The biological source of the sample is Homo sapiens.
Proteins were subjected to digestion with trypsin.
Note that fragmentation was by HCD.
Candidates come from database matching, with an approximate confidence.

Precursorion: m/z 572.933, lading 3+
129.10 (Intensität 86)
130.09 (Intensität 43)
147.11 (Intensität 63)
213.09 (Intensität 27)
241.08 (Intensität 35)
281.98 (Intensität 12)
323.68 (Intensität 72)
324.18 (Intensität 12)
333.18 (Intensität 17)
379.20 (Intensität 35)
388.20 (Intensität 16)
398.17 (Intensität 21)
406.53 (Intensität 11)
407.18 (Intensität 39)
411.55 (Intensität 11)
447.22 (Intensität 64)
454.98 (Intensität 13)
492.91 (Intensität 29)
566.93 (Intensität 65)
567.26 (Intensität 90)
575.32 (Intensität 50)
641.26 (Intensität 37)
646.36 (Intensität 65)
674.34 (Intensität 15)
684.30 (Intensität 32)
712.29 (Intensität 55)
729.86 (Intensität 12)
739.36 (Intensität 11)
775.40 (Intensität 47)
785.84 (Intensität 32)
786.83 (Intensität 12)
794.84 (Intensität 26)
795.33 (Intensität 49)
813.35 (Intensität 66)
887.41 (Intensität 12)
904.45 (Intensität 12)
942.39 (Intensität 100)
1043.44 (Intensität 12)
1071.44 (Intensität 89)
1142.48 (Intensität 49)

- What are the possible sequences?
  [Gln->pyro-Glu]-QEEDRATEEAKNGEK [very strong]

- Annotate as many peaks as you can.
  [(129.10, "y1-H2O"), (130.09, "y1-NH3"), (147.11, "y1"), (213.09, "a2"), (241.08, "b2"), (323.68, "y6²⁺"), (333.18, "y3"), (379.20, "y7-H2O²⁺"), (388.20, "y7²⁺"), (398.17, "b7-H2O²⁺"), (407.18, "b7²⁺"), (447.22, "y4"), (492.91, "y13³⁺"), (566.93, "prec-H2O³⁺"), (567.26, "prec-NH3³⁺"), (575.32, "y5"), (641.26, "b5"), (646.36, "y6"), (674.34, "y12²⁺"), (684.30, "b12-NH3²⁺"), (712.29, "b6"), (729.86, "y13-H2O²⁺"), (775.40, "y7"), (785.84, "b14²⁺"), (795.33, "b7-H2O"), (813.35, "b7"), (887.41, "y8-NH3"), (904.45, "y8"), (942.39, "b8"), (1043.44, "a9"), (1071.44, "b9"), (1142.48, "b10")]